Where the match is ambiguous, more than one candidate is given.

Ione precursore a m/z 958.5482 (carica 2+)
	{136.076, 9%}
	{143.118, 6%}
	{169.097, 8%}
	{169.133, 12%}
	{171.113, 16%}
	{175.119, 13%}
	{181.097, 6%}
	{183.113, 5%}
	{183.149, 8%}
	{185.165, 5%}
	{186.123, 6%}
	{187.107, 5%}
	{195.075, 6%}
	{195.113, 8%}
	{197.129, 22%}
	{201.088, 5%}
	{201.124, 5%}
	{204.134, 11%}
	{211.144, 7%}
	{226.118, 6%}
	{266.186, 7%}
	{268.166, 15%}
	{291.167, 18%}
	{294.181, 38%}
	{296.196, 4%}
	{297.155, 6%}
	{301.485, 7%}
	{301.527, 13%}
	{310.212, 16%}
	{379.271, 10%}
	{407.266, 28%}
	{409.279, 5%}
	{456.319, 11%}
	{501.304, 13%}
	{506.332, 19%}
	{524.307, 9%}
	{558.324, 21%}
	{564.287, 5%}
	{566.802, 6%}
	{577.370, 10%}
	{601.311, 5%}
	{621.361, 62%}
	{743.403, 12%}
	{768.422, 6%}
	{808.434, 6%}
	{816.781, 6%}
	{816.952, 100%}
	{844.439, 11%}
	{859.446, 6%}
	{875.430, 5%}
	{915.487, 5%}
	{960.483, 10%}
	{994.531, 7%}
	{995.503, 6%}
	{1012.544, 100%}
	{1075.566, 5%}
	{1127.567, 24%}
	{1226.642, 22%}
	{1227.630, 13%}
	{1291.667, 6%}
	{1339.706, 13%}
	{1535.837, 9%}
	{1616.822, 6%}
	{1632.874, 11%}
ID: VAIPPVIVDPATGQGPLSGK
Conf.: almost certain, 99%
Formula: C87H146N22O26; Theoretical neutral mass: 1915.0779 Da; Precursor error: +2.1 ppm; Measured neutral mass: 1915.082 Da; Residues whose order the peaks leave open: V1-A2, P5-V6, A11-T12, G13-Q14, P16-L17, G19-K20
Assignments: y2 204.13, y3 291.17, y5 501.30, y6 558.32, y8 743.40, y10 915.49, y11 1012.54, y12 1127.57, y12²⁺ 564.29, y13 1226.64, y14 1339.71, y16 1535.84, y16²⁺ 768.42, y17 1632.87, y17²⁺ 816.95, b2 171.11, b6 577.37, y2-H2O 186.12, y2-NH3 187.11, y11-H2O 994.53, y11-NH3 995.50, y17-NH3²⁺ 808.43, b3-H2O 266.19, a2 143.12, int PA 169.10, int PV-CO 169.13, int LS-H2O 183.11, int IP-CO 183.15, int PP 195.11, int PV 197.13, int LS 201.12, int IP 211.14, int GPL 268.17, int PPV 294.18, int PVI 310.21, int IPPV 407.27, int PVIV 409.28, int PPVIV 506.33, int PVIVD 524.31, int PPVIVD 621.36

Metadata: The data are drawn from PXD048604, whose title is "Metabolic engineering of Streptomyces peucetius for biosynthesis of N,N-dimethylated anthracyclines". The sample comes from Streptomyces peucetius subsp. caesius. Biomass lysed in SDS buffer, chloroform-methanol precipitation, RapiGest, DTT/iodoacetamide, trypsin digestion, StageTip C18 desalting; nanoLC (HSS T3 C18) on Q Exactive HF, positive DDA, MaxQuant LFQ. Proteins were proteolysed with trypsin. Recorded with HCD fragmentation (instrument: Q Exactive HF).